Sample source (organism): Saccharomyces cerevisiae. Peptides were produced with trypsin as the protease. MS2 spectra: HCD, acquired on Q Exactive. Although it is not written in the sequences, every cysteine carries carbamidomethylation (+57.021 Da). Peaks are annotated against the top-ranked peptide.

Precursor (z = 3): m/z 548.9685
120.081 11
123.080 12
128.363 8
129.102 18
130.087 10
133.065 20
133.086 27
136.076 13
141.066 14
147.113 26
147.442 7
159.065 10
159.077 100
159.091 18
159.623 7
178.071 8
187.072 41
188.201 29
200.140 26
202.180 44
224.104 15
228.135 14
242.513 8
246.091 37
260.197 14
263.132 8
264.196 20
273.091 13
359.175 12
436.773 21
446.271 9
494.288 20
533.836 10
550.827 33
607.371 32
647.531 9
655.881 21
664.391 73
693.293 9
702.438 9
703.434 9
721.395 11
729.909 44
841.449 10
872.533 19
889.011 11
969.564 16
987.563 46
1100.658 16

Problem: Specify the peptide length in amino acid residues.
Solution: Length: 14 residues.

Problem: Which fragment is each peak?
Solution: y1 at 147.113 | y2 at 260.197 | y5 at 702.438 | y7 at 872.533 | y7 2+ at 436.773 | y8 at 987.563 | y8 2+ at 494.288 | y9 at 1100.658 | y9 2+ at 550.827 | y10 2+ at 607.371 | y11 2+ at 664.391 | y12 2+ at 729.909 | b2 at 187.072 | y1-H2O at 129.102 | y1-NH3 at 130.087 | y11-NH3 2+ at 655.881 | y12-NH3 2+ at 721.395 | a2 at 159.077 | internal NL-CO at 200.140 | internal NL at 228.135 | internal MN at 246.091 | internal MNL at 359.175 | immonium W at 159.091

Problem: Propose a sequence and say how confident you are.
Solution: DAMNLLDGIKQWLK (probable)

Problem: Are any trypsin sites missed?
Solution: The peptide has 1, after K10.

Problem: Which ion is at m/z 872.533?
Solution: Assignment for m/z 872.533: y7, i.e. the last 7 residues (GIKQWLK), charge 1+.

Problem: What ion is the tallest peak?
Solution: At m/z 159.077 the ion is a2, which denotes the first 2 residues (DA), charge 1+, minus CO.

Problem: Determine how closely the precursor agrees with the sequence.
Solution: The calculated m/z comes out at 548.9641, for an error of +8.0 ppm.